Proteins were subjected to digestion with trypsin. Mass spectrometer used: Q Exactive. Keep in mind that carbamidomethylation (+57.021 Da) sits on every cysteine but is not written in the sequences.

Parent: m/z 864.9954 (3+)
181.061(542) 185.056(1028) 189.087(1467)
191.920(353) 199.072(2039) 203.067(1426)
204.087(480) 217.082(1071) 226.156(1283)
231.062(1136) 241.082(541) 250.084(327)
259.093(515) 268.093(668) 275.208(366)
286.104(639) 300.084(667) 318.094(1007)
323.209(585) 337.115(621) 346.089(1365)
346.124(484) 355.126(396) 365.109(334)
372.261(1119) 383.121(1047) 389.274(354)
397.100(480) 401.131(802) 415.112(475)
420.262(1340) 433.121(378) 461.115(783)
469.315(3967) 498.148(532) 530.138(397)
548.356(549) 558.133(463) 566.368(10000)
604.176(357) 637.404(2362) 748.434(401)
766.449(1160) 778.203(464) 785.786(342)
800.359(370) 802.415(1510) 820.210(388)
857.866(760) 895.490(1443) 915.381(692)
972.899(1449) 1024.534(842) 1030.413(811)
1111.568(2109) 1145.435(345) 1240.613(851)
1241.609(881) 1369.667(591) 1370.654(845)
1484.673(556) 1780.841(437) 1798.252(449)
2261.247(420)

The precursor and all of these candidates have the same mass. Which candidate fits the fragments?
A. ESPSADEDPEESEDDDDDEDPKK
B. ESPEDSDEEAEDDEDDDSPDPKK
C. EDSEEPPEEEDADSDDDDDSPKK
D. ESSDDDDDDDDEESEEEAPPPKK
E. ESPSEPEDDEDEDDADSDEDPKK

D = ESSDDDDDDDDEESEEEAPPPKK.

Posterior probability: 99%
Annotation:
566.37  y(5)
469.32  y(4)
637.40  y(6)
1111.57  y(10)
199.07  b(2)-H2O
189.09  a(2)
972.90  y(17)++
895.49  y(8)
203.07  internal-SD
346.09  internal-DDD
420.26  internal-PPPK
226.16  internal-PK
766.45  y(7)
231.06  internal-DD
372.26  y(3)
217.08  b(2)
185.06  internal-SD-H2O
318.09  internal-SDD
1241.61  y(11) 13C
1240.61  y(11)
1024.53  y(9)
1030.41  y(18)++
401.13  b(4)-H2O
461.12  internal-DDDD
857.87  y(15)++
915.38  y(16)++
300.08  internal-SDD-H2O
286.10  b(3)-H2O
1369.67  y(12)
323.21  internal-PPK
1484.67  y(13)
241.08  internal-EE-H2O
259.09  internal-EE
346.12  internal-EES
748.43  y(7)-H2O
433.12  internal-SDDD
800.36  y(14)++
275.21  y(2)
1145.44  y(20)++